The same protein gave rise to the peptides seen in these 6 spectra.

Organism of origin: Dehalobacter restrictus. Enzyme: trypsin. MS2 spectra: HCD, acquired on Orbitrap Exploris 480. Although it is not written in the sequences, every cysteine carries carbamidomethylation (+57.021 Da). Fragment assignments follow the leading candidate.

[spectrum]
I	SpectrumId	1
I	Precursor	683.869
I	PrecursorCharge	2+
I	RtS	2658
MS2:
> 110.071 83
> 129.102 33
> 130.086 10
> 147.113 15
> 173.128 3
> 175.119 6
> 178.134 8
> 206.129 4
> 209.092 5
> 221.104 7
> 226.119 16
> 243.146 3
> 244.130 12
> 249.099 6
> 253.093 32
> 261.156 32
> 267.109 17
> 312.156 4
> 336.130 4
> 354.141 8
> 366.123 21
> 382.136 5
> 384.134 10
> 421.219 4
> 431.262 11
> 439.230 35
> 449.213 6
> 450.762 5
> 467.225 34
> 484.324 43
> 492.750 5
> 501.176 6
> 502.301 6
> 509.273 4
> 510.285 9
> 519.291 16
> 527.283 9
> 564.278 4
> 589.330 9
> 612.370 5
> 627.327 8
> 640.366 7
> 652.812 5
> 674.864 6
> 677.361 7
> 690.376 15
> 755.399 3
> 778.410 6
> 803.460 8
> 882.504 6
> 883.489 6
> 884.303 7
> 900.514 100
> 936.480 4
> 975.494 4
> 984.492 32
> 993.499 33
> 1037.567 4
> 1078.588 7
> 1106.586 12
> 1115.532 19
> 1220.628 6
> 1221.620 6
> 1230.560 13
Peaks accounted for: 110.071 -> imm. H | 129.102 -> y1-18 | 130.086 -> y1-17 | 147.113 -> y1 | 173.128 -> a2 | 243.146 -> y2-18 | 244.130 -> y2-17 | 249.099 -> int EH-18 | 261.156 -> y2 | 267.109 -> int EH | 312.156 -> b3-18 | 336.130 -> int SEH-18 | 354.141 -> int SEH | 431.262 -> y4 | 439.230 -> a4 | 449.213 -> b4-18 | 450.762 -> y9^2 | 467.225 -> b4 | 502.301 -> y5 | 510.285 -> y10-18^2 | 519.291 -> y10^2 | 527.283 -> int PLTSAG | 564.278 -> b5 | 589.330 -> y6 | 627.327 -> y12^2 | 674.864 -> prec-18^2 | 677.361 -> b6 | 690.376 -> y7 | 778.410 -> b7 | 803.460 -> y8 | 882.504 -> y9-18 | 883.489 -> y9-17 | 900.514 -> y9 | 936.480 -> b9 | 975.494 -> b10-18 | 993.499 -> b10 | 1037.567 -> y10 | 1078.588 -> a11 | 1106.586 -> b11 | 1220.628 -> b12
Shortlist:
* LSEHPLTSAGINK (confidence 99%)
Further peaks fit a co-eluting peptide: HDMPCQDPIVR (2+, m/z 684.31): 175.119 -> y1 | 253.093 -> b2 | 384.134 -> b3 | 484.324 -> y4 | 884.303 -> b7 | 984.492 -> y8 | 1115.532 -> y9 | 1230.560 -> y10

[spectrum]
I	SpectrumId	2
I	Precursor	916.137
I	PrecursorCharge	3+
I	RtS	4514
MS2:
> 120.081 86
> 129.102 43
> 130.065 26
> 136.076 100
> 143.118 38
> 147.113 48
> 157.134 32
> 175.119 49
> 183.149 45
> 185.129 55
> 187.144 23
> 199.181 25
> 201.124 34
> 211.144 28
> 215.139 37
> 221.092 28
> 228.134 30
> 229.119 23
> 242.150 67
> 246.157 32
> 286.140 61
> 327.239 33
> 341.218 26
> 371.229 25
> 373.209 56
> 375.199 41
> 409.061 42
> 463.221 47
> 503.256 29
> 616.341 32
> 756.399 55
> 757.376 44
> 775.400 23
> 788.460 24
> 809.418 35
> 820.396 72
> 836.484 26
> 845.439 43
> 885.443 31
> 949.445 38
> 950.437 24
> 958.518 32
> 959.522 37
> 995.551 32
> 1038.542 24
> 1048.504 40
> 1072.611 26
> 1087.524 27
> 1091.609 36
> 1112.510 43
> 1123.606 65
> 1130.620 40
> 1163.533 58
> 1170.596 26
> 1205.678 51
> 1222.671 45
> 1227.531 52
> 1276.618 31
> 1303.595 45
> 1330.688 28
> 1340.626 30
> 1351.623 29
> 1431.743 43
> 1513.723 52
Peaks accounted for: 136.076 -> imm. Y | 157.134 -> a2 | 175.119 -> y1 | 185.129 -> b2 | 242.150 -> b3 | 246.157 -> y2 | 341.218 -> int AGIV | 375.199 -> y3 | 463.221 -> int ALDY | 503.256 -> y4 | 616.341 -> y5 | 756.399 -> y7-64 | 820.396 -> y7 | 836.484 -> b9 | 885.443 -> y8-64 | 949.445 -> y8 | 1048.504 -> y9-64 | 1112.510 -> y9 | 1123.606 -> b12 | 1163.533 -> y10-64 | 1222.671 -> b13 | 1227.531 -> y10 | 1276.618 -> y11-64 | 1340.626 -> y11
Shortlist:
* IAGIVDGPISAEVIALDYEGM[Oxidation]LQEAR (confidence 98%)

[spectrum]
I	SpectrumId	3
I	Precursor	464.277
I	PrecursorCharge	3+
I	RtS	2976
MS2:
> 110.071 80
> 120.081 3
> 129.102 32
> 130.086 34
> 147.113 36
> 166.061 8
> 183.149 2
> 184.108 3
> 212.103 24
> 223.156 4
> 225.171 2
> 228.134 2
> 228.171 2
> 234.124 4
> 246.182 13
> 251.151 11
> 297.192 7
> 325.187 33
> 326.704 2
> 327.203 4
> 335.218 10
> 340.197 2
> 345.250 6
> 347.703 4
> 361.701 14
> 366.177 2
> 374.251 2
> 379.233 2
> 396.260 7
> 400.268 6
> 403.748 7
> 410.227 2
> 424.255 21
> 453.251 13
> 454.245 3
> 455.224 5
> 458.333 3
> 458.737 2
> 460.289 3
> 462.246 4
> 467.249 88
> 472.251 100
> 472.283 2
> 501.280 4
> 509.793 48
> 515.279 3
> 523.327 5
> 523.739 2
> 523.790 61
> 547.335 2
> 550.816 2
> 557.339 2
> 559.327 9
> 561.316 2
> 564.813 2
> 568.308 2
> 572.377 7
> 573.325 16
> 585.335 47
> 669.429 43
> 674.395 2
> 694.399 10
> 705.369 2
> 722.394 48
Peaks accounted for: 110.071 -> imm. H | 129.102 -> y1-18 | 130.086 -> y1-17 | 147.113 -> y1 | 184.108 -> int PN-28 | 212.103 -> int PN | 223.156 -> int IH-28 | 228.134 -> int NI | 228.171 -> y2-18 | 246.182 -> y2 | 251.151 -> int IH | 325.187 -> int PNI | 326.704 -> y6-17^2 | 327.203 -> int NIV | 335.218 -> y6^2 | 340.197 -> b3-17 | 345.250 -> y3 | 361.701 -> b6^2 | 366.177 -> int DIH | 403.748 -> y7^2 | 410.227 -> b7^2 | 424.255 -> int PNIV | 454.245 -> b4-18 | 455.224 -> b4-17 | 458.333 -> y4 | 458.737 -> b8-17^2 | 460.289 -> y8^2 | 462.246 -> int IHPN | 467.249 -> b8^2 | 472.251 -> b4 | 515.279 -> b9-17^2 | 523.327 -> int PNIVV | 523.790 -> b9^2 | 557.339 -> a5 | 561.316 -> y10^2 | 564.813 -> b10-17^2 | 568.308 -> b5-17 | 572.377 -> y5 | 573.325 -> b10^2 | 585.335 -> b5 | 669.429 -> y6 | 694.399 -> a6 | 705.369 -> b6-17 | 722.394 -> b6
Shortlist:
* RLSDIHPNIVVK (confidence 99%)

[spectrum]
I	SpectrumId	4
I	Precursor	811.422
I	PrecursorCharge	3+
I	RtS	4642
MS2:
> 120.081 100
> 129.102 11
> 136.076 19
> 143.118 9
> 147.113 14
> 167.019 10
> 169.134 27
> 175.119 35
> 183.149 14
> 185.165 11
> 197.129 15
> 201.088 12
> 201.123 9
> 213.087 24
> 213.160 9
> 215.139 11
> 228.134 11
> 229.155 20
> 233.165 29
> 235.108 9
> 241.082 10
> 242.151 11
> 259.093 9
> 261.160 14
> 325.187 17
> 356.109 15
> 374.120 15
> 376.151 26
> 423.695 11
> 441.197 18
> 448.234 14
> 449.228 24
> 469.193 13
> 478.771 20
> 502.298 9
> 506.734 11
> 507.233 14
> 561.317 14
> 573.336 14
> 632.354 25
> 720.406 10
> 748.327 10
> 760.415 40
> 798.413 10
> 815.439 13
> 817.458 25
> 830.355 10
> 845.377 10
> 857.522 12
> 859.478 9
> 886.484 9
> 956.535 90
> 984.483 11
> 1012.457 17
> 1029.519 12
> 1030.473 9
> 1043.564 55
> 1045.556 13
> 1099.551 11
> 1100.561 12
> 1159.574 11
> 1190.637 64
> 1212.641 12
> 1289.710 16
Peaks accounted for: 120.081 -> imm. F | 169.134 -> int PV-28 | 175.119 -> y1 | 185.165 -> int LV-28 | 197.129 -> int PV | 201.123 -> int VT | 213.160 -> int LV | 215.139 -> int TL | 228.134 -> int VQ | 235.108 -> int FS | 241.082 -> b2-18 | 242.151 -> int IQ | 259.093 -> b2 | 325.187 -> int PVQ | 356.109 -> b3-18 | 374.120 -> b3 | 448.234 -> y4 | 469.193 -> b4-18 | 478.771 -> y9^2 | 561.317 -> y5 | 632.354 -> y6 | 760.415 -> y7 | 830.355 -> b7 | 859.478 -> y8 | 956.535 -> y9 | 1012.457 -> b9-18 | 1030.473 -> b9 | 1043.564 -> y10 | 1190.637 -> y11 | 1289.710 -> y12
Shortlist:
* EEDIQTNVTLVFSPVQALMAAR (confidence 99%)

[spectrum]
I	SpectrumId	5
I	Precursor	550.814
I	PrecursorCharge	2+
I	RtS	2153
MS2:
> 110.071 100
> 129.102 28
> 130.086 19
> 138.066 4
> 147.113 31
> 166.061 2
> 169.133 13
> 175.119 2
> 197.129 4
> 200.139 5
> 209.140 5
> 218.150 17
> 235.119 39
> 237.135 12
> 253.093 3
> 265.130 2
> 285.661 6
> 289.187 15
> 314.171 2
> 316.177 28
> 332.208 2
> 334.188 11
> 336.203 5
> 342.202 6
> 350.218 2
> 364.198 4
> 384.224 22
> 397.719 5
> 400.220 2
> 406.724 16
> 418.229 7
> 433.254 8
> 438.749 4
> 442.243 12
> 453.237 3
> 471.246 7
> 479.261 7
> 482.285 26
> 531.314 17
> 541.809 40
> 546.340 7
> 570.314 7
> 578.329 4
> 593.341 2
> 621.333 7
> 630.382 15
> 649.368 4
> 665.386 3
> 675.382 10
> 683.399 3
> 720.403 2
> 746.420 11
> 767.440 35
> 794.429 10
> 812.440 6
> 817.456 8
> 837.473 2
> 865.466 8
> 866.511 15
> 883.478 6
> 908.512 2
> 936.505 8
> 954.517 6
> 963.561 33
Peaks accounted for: 110.071 -> imm. H | 129.102 -> y1-18 | 130.086 -> y1-17 | 147.113 -> y1 | 169.133 -> int PV-28 | 197.129 -> int PV | 200.139 -> y2-18 | 209.140 -> int VH-28 | 218.150 -> y2 | 235.119 -> b2 | 237.135 -> int VH | 285.661 -> b5^2 | 289.187 -> y3 | 314.171 -> int LEA | 316.177 -> b3-18 | 334.188 -> b3 | 336.203 -> int VHV | 342.202 -> b6^2 | 350.218 -> int HVL | 384.224 -> y7^2 | 397.719 -> b7-18^2 | 400.220 -> y4-18 | 406.724 -> b7^2 | 418.229 -> y4 | 433.254 -> int PVHV | 442.243 -> b8^2 | 453.237 -> b4-18 | 471.246 -> b4 | 479.261 -> int HVLE | 482.285 -> y9^2 | 531.314 -> y5 | 541.809 -> prec-18^2 | 546.340 -> int PVHVL | 570.314 -> b5 | 630.382 -> y6 | 665.386 -> b6-18 | 675.382 -> int PVHVLE | 683.399 -> b6 | 767.440 -> y7 | 794.429 -> b7-18 | 812.440 -> b7 | 865.466 -> b8-18 | 866.511 -> y8 | 883.478 -> b8 | 936.505 -> b9-18 | 954.517 -> b9 | 963.561 -> y9
Shortlist:
* HPVHVLEAAK (confidence 99%)

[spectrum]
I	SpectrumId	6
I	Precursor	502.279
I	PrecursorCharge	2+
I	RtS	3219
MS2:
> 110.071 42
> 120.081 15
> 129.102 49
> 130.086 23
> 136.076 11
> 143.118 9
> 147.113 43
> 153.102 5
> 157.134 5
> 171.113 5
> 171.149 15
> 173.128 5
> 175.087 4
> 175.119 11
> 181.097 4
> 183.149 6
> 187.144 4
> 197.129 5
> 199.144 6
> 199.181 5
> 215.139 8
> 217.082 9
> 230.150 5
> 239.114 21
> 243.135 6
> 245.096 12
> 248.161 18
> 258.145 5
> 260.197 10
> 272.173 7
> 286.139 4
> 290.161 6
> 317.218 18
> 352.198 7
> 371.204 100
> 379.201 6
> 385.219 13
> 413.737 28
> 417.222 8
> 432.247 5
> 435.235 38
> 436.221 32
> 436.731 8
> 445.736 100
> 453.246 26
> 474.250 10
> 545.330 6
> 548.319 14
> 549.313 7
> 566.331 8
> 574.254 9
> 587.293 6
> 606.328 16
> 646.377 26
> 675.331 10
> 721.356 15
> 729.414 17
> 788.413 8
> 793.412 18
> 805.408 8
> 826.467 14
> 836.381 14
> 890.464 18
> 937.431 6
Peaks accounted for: 129.102 -> y1-18 | 130.086 -> y1-17 | 147.113 -> y1 | 183.149 -> a2 | 260.197 -> y2 | 286.139 -> int LDG | 317.218 -> y3 | 413.737 -> y8-64^2 | 432.247 -> y4 | 436.731 -> y8-18^2 | 445.736 -> y8^2 | 545.330 -> y5 | 574.254 -> int PM[Oxidation]TLD | 646.377 -> y6 | 729.414 -> y7-64 | 793.412 -> y7 | 826.467 -> y8-64 | 890.464 -> y8
Shortlist:
* IPM[Oxidation]TLDGLK (confidence 99%)

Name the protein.
Probable transaldolase (fsa, A0A857DM02).

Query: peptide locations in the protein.
IAGIVDGPISAEVIALDYEGMLQEAR (46-71), RLSDIHPNIVVK (72-83), IPMTLDGLK (84-92), EEDIQTNVTLVFSPVQALMAAR (99-120), HPVHVLEAAK (167-176), LSEHPLTSAGINK (192-204).

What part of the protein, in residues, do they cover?
covered=92; length=213 residues; coverage=43%